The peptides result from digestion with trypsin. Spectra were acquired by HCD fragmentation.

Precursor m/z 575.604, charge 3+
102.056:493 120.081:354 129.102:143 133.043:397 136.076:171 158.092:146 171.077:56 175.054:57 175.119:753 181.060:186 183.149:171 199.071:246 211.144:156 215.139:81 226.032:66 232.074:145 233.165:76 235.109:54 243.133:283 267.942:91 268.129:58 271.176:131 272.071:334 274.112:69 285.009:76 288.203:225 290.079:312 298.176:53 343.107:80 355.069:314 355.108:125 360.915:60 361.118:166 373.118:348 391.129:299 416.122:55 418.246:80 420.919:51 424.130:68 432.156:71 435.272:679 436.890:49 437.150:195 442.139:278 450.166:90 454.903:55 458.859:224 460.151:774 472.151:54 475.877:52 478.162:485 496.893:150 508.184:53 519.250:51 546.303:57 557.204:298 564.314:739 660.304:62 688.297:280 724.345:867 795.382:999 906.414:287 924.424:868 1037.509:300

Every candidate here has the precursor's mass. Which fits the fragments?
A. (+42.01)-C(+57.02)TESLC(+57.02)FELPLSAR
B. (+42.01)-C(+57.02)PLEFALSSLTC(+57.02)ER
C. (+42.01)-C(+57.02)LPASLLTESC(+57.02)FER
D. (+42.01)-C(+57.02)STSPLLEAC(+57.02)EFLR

(+42.01)-C(+57.02)STSPLLEAC(+57.02)EFLR (D). Matched b and y fragment ions: 1 for A, 1 for B, 1 for C and 12 for D.

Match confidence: very strong
Fragment ions: 175.119 y(1) | 288.203 y(2) | 435.272 y(3) | 564.314 y(4) | 724.345 y(5) | 795.382 y(6) | 924.424 y(7) | 1037.509 y(8) | 290.079 b(2) | 391.129 b(3) | 478.162 b(4) | 688.297 b(6) | 158.092 y(1)-NH3 | 271.176 y(2)-NH3 | 418.246 y(3)-NH3 | 546.303 y(4)-H2O | 906.414 y(7)-H2O | 272.071 b(2)-H2O | 373.118 b(3)-H2O | 460.151 b(4)-H2O | 557.204 b(5)-H2O | 175.054 a(1) | 450.166 a(4) | 660.304 a(6) | 183.149 int(PL-CO) | 211.144 int(PL) | 215.139 int(LE-CO) | 232.074 int(AC(+57.02)) | 243.133 int(LE) | 298.176 int(SPL) | 343.107 int(EAC(+57.02)-H2O) | 361.118 int(EAC(+57.02)) | 437.150 int(C(+57.02)EF) | 508.184 int(AC(+57.02)EF) | 102.056 imm(E) | 120.081 imm(F) | 133.043 imm(C(cam))